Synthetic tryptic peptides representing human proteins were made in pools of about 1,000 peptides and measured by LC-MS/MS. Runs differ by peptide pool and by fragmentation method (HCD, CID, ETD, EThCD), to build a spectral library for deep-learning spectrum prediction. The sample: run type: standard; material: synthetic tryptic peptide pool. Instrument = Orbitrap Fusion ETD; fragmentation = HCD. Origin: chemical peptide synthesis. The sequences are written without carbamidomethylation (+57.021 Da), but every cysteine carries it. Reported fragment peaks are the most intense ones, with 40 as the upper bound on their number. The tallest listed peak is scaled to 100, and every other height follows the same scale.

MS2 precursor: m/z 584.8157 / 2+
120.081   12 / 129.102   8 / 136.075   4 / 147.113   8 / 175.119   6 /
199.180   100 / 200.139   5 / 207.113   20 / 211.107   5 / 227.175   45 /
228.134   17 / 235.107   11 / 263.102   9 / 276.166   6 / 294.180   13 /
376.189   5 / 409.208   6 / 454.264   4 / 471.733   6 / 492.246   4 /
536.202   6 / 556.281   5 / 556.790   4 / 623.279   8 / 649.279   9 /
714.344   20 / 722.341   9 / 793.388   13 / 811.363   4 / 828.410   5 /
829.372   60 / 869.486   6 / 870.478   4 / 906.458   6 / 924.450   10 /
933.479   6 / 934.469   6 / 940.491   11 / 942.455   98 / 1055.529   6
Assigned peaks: 147.113 is y(1) | 294.180 is y(2) | 409.208 is y(3) | 556.281 is y(4) | 714.344 is y(6) | 829.372 is y(7) | 942.455 is y(8) | 471.733 is y(8)(2+) | 227.175 is b(2) | 129.102 is y(1)-H2O | 276.166 is y(2)-H2O | 811.363 is y(7)-H2O | 924.450 is y(8)-H2O | 199.180 is a(2) | 235.107 is internal-FD-CO | 263.102 is internal-FD | 120.081 is imm. F
Rank 1: LIIDGTFDFK - 0.99
Mods: none
Monoisotopic mass: 1167.6176 Da
Explained intensity: 71%
Neutral mass: 1167.617 Da
Order not fixed by the main ion series: G5-T6